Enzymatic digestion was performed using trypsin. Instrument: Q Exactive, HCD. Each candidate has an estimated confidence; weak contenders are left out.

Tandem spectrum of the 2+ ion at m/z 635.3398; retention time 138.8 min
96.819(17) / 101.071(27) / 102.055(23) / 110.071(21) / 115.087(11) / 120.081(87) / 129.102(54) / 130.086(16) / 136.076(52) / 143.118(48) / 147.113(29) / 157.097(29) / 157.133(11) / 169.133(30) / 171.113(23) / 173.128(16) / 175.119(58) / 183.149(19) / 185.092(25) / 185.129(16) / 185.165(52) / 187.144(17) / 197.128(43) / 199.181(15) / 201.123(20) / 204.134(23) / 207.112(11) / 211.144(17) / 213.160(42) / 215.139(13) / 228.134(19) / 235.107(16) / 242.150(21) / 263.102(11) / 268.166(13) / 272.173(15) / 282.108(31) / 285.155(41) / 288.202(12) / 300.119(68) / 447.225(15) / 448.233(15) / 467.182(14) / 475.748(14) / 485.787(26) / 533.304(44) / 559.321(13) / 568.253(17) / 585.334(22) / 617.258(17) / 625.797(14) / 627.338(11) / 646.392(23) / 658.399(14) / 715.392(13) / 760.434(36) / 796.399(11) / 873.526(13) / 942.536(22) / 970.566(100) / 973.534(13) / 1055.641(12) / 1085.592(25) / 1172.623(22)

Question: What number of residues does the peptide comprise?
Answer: Length: 12 residues.

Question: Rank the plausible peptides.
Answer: PSDPLNISLSAR
Est. probability: 0.99
Competing matches: none found

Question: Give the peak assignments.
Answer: 157.097 (a(2)); 175.119 (y(1)); 185.092 (b(2)); 282.108 (b(3)-H2O); 300.119 (b(3)); 485.787 (y(9)²⁺); 533.304 (y(5)); 646.392 (y(6)); 760.434 (y(7)); 970.566 (y(9)); 1085.592 (y(10)); 1172.623 (y(11))

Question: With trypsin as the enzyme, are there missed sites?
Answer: No missed cleavages.

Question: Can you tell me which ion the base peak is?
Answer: The ion at m/z 970.566 is y(9), corresponding to the last 9 residues (PLNISLSAR), charge 1+.